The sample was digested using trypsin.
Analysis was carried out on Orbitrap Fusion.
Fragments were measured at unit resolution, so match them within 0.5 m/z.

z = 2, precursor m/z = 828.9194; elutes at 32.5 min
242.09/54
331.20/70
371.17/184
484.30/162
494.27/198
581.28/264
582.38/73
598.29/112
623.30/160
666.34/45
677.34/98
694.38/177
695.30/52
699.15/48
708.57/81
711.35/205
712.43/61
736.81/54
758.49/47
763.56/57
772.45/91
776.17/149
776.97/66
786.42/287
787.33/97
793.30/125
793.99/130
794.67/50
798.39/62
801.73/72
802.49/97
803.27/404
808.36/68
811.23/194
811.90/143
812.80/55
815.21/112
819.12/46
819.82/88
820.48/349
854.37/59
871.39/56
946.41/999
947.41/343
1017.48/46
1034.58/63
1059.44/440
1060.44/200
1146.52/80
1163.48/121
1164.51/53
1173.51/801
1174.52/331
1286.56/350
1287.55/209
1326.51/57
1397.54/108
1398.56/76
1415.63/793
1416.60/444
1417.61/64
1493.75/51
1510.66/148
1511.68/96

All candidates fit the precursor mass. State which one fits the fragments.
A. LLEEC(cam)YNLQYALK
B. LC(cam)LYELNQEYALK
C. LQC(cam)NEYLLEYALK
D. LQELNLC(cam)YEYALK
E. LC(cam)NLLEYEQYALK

Choice D (LQELNLC(cam)YEYALK).

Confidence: confident, 99%
Annotation:
| m/z | ion |
|---|---|
| 242.09 | b2 |
| 331.20 | y3 |
| 371.17 | b3 |
| 484.30 | b4 |
| 494.27 | y4 |
| 581.28 | b5-NH3 |
| 582.38 | b5-NH3 isotope |
| 598.29 | b5 |
| 623.30 | y5 |
| 694.38 | b6-NH3 |
| 695.30 | b6-NH3 isotope |
| 708.57 | y11++ |
| 711.35 | b6 |
| 712.43 | b6 isotope |
| 772.45 | y12++ |
| 786.42 | y6 |
| 787.33 | y6 isotope |
| 819.82 | p-H2O++ |
| 854.37 | b7-NH3 |
| 871.39 | b7 |
| 946.41 | y7 |
| 947.41 | y7 isotope |
| 1017.48 | b8-NH3 |
| 1034.58 | b8 |
| 1059.44 | y8 |
| 1060.44 | y8 isotope |
| 1146.52 | b9-NH3 |
| 1163.48 | b9 |
| 1164.51 | b9 isotope |
| 1173.51 | y9 |
| 1174.52 | y9 isotope |
| 1286.56 | y10 |
| 1287.55 | y10 isotope |
| 1326.51 | b10 |
| 1397.54 | b11 |
| 1415.63 | y11 |
| 1416.60 | y11 isotope |
| 1493.75 | b12-NH3 |
| 1510.66 | b12 |
| 1511.68 | b12 isotope |